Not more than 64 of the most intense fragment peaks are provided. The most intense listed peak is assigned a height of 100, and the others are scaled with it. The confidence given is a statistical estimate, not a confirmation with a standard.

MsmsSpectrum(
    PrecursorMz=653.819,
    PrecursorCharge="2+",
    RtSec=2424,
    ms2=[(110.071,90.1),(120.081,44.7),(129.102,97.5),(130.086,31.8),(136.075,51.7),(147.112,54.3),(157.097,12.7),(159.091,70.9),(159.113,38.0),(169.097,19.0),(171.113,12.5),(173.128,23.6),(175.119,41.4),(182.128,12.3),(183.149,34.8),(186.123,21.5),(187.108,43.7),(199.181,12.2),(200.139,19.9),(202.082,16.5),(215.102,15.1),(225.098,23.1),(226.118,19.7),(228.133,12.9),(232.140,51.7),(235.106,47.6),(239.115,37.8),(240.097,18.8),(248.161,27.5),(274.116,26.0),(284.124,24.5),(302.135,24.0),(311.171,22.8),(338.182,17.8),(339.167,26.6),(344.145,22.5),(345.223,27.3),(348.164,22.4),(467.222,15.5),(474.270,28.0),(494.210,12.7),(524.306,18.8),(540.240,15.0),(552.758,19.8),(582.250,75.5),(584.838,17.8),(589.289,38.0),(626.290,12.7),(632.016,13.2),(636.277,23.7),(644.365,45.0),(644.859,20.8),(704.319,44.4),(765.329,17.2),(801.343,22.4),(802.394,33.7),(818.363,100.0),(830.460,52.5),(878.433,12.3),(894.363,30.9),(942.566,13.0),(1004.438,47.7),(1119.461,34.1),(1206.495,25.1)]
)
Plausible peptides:
1) DFNKYDLYTK [strong, 90%]
Modified residues: none
Molecular formula: C61H87N13O19
Calculated mass: 1305.6241 Da
Matched intensity: 22%
Neutral mass: 1305.623 Da
Peak identities: y1 at 147.112, y2 at 248.161, y4 at 524.306, y6 at 802.394, y1-H2O at 129.102, y1-NH3 at 130.086, y5-H2O^2 at 311.171, b6-H2O at 765.329, a2 at 235.106, immonium F at 120.081, immonium Y at 136.075
Probably co-isolated: VSDWNDDEIGR [z=2] - y1 at 175.119, b2 at 187.108, y2 at 232.140, b3 at 302.135, y3 at 345.223, y4 at 474.270, y6 at 704.319, y7 at 818.363, y8 at 1004.438, y10 at 1206.495

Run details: Source organism: Maribacter sp. MAR_2009_72. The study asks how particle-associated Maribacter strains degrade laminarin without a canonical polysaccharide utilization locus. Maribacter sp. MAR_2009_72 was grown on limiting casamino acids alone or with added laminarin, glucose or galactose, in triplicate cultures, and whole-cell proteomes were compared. Conditions of this sample: strain: MAR_2009_72 (DSM 29384); material: cells; medium: HaHa_100V with 0.3 g/L casamino acids; treatment: galactose; dose: 2 g/L; time: harvest at OD600 0.25. Enzyme used for proteolysis: trypsin. Instrument used: Q Exactive HF. Fragmentation used: HCD.